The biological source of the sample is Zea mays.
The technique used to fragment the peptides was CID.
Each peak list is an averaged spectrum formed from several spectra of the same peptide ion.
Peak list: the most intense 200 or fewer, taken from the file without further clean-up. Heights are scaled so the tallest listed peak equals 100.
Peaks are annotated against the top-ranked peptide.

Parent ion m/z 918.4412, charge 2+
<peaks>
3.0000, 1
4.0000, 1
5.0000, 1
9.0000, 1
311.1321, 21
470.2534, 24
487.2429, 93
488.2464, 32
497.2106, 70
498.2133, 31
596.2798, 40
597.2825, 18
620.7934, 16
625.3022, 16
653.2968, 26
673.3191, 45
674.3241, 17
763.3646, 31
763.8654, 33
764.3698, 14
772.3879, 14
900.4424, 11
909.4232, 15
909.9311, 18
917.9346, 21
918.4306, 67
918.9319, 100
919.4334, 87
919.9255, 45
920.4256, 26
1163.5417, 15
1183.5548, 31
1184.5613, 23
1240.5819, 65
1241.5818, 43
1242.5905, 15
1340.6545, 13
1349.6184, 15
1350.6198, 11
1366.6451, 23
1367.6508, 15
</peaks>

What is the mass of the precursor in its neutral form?
Subtract 1.00728 from the m/z and multiply the result by 2: 1834.868 Da.

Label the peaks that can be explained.
  487.24 y4
  673.32 y5
  772.39 y6
  900.44 y7
  1183.55 y10
  1240.58 y11
  620.79 y11 2+
  763.36 y13 2+
  311.13 b2
  497.21 b3
  596.28 b4
  653.30 b5
  1163.54 b10
  1349.62 b11
  625.30 a5
  909.42 prec-H2O 2+
  918.43 prec 2+
  488.25 y4 iso1
  498.21 b3 iso1
  597.28 b4 iso1
  674.32 y5 iso1
  763.87 y13 2+ iso1
  764.37 y13 2+ iso2
  909.93 prec-H2O 2+ iso1
  918.93 prec 2+ iso1
  919.43 prec 2+ iso2
  919.93 prec 2+ iso3
  1184.56 y10 iso1
  1241.58 y11 iso1
  1242.59 y11 iso2
  1350.62 b11 iso1

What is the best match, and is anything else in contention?
YFWVGPGEQVWPDQK, very strong, 99%

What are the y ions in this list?
y4, y5, y6, y7, y10, y11 and y13.

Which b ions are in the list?
b2, b3, b4, b5, b10 and b11.

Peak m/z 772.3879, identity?
Assignment for m/z 772.3879: y6, i.e. the last 6 residues (VWPDQK), charge 1+.